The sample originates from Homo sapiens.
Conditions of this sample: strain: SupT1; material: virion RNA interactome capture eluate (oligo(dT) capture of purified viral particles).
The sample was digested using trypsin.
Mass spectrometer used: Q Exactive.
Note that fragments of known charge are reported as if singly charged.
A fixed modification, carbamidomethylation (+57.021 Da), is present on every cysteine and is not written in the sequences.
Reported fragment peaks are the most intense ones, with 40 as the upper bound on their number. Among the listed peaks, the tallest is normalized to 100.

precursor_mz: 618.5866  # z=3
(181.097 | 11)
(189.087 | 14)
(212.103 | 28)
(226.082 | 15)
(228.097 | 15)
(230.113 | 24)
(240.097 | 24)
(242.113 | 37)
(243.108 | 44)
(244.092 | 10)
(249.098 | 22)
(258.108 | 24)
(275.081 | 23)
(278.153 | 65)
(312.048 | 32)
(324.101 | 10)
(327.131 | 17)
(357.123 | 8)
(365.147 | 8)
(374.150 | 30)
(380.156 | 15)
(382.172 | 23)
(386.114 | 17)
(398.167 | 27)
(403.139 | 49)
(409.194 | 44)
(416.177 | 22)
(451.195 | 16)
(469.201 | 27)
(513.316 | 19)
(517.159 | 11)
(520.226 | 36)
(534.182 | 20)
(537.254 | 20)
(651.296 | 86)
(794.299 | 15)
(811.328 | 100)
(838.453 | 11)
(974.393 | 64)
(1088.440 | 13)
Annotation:
278.15,y(2) +MK
409.19,y(3) +M
537.25,y(4) +Q
651.30,y(5) +N
811.33,y(6) +C
974.39,y(7) +Y
1088.44,y(8) +N
520.23,y(4)-NH3
794.30,y(6)-NH3
258.11,b(3)-H2O
416.18,b(5)-H2O
189.09,int ST
212.10,int SAA-H2O
230.11,int SAA
243.11,int NQ
275.08,int CN
324.10,int YC
365.15,int SNY
374.15,int NQM
403.14,int CNQ
534.18,int CNQM
What it could be:
- SSTSAASSSNYCNQMMK (90%)
Modifications: only the fixed ones | Formula: C71H116N22O30S3 | Theoretical neutral mass: 1852.7390 Da | Explained intensity: 67% | Cleavages seen: 7 of 16 | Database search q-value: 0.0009 | Protein match: Ribonuclease pancreatic (RNASE1, P61823) | Organism: Bos taurus | Specificity: one end was not made by the enzyme | Order not shown by the fragments: S1-S9, M16-K17